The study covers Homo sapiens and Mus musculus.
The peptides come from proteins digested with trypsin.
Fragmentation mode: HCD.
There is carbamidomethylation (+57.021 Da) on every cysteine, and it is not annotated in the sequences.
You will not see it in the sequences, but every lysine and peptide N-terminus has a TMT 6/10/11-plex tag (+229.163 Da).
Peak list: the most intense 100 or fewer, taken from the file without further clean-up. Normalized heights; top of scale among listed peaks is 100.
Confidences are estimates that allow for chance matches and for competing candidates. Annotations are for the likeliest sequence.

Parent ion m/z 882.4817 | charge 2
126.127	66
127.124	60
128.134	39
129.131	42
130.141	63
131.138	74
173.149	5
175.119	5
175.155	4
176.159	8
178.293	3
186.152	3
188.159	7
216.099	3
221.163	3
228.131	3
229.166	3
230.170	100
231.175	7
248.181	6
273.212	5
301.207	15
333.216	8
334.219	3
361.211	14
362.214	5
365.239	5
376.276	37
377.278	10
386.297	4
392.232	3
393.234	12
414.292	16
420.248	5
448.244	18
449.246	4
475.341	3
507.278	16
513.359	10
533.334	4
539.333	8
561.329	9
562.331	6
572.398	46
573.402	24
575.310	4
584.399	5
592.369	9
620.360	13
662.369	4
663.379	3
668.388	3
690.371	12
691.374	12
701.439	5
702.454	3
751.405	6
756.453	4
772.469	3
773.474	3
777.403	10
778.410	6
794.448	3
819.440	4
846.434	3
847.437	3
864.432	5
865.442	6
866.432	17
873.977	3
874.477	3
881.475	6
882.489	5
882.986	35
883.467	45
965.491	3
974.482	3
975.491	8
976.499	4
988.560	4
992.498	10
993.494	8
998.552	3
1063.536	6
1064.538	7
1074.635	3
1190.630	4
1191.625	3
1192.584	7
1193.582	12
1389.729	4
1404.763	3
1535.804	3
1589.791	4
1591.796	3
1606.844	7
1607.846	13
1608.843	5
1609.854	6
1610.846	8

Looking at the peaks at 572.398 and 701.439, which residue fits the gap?
The distance between the peaks is 129.041, which fits the residue mass of glutamate (E), 129.043.

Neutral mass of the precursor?
1762.949 Da, which is the difference m/z − 1.00728 multiplied by 2.

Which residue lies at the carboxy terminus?
K, that is, lysine.

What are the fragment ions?
376.276 (y1 +K) | 475.341 (y2 +V) | 572.398 (y3 +P) | 701.439 (y4 +E) | 772.469 (y5 +A) | 361.211 (b1 +M) | 448.244 (b2 +S) | 561.329 (b3 +L) | 690.371 (b4 +E) | 777.403 (b5 +S) | 864.432 (b6 +S) | 992.498 (b7 +Q) | 1063.536 (b8 +A) | 1192.584 (b9 +E) | 846.434 (b6-H2O) | 974.482 (b7-H2O) | 333.216 (a1) | 420.248 (a2) | 533.334 (a3) | 873.977 (parent-NH3^2) | 882.489 (parent^2) | 230.170 (intact tag) | 126.127 (tag reporter) | 127.124 (tag reporter) | 128.134 (tag reporter) | 129.131 (tag reporter) | 130.141 (tag reporter) | 131.138 (tag reporter) | 231.175 (intact tag M+1) | 334.219 (a1 M+1) | 362.214 (b1 M+1) | 377.278 (y1 M+1) | 449.246 (b2 M+1) | 562.331 (b3 M+1) | 573.402 (y3 M+1) | 778.410 (b5 M+1) | 874.477 (parent-NH3^2 M+1) | 993.494 (b7 M+1) | 1064.538 (b8 M+1)

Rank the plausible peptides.
- MSLESSQAEPVK (confidence 0.99)
Apparently also in the isolation window: AIVAGDQNVEYK, charge 2, m/z 883.00; its peaks: 414.292 (b2) | 513.359 (b3) | 584.399 (b4) | 668.388 (y3) | 998.552 (b8) | 1389.729 (b11)